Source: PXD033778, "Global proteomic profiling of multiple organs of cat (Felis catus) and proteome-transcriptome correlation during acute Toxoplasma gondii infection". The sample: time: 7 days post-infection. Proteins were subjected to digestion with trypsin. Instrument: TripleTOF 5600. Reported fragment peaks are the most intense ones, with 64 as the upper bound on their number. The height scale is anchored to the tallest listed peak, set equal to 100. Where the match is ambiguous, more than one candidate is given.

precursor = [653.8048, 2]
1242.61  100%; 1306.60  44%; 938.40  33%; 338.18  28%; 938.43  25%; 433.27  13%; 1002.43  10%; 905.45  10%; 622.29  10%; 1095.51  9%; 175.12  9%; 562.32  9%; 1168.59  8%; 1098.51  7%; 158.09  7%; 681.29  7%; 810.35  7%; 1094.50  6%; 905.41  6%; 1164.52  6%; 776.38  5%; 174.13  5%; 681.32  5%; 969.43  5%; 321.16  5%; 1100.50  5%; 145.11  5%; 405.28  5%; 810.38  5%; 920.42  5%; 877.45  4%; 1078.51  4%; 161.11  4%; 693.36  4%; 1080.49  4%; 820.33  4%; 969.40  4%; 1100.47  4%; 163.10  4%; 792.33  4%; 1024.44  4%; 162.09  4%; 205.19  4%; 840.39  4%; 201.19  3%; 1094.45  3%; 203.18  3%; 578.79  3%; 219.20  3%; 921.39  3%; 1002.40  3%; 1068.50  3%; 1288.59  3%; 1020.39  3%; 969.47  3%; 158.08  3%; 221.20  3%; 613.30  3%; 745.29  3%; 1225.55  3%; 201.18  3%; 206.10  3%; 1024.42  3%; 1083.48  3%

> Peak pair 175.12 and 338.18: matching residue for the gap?
Gap: 163.06 | Match: tyrosine (Y) | Residue mass: 163.06

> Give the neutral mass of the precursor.
Subtract 1.00728 from the m/z and multiply the result by 2: 1305.595 Da.

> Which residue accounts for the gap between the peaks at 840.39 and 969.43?
Measured gap 129.04 versus residue mass 129.04: a match to glutamate (E).

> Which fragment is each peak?
precursor 1306.60; y2 338.18; b1 433.27; y1 175.12; b2 562.32; y1-NH3 158.09; b5 969.43; y2-NH3 321.16; a1 405.28; b3 693.36; b4 840.39; b6-CH4SO 1068.50; y5 745.29

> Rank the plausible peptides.
[iTRAQ8plex]-QEMM[Oxidation]EYR
Certainty: 0.85
Other contenders: [iTRAQ8plex]-QEM[Oxidation]MEYR - 0.10
The fragments leave the site open.

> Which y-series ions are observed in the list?
y1, y2 and y5.

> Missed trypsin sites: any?
There are none.

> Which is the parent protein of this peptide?
Desmin (DES, A0ABI7XZW9), residues 363 to 369.

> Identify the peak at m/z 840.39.
It is b4 at m/z 840.39: the first 4 residues (QEMM), charge 1+.